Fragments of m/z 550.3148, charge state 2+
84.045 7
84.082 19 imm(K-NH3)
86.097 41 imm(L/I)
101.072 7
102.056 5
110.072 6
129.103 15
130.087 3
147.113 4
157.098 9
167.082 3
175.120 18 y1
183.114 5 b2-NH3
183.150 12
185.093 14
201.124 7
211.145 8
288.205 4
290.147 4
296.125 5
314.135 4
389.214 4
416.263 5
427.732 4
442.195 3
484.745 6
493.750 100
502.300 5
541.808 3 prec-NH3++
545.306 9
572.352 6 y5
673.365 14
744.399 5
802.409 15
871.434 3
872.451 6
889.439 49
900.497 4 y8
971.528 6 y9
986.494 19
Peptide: KADNVVNIAR 99%
PTMs: none; Calculated mass: 1098.6146 Da; Share of listed intensity explained: 22%; Bonds covered: 4 of 9; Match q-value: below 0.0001; Precursor neutral mass: 1098.615 Da; Stretches of unproven order: D3-V5, V6-A9
Likely co-fragmented peptide: IPSEQEQLR, 2+, precursor 550.29. Ions: 211.145 b2 | 288.205 y2 | 416.263 y3 | 545.306 y4 | 673.365 y5 | 802.409 y6 | 889.439 y7 | 986.494 y8

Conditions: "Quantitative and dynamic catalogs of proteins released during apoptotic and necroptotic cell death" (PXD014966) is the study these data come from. Taxonomy: Homo sapiens. Conditions of this sample: treatment: vehicle (DMSO); time: 7 h; method: label-free. Enzymatic digestion was performed using trypsin. Fragmentation: HCD.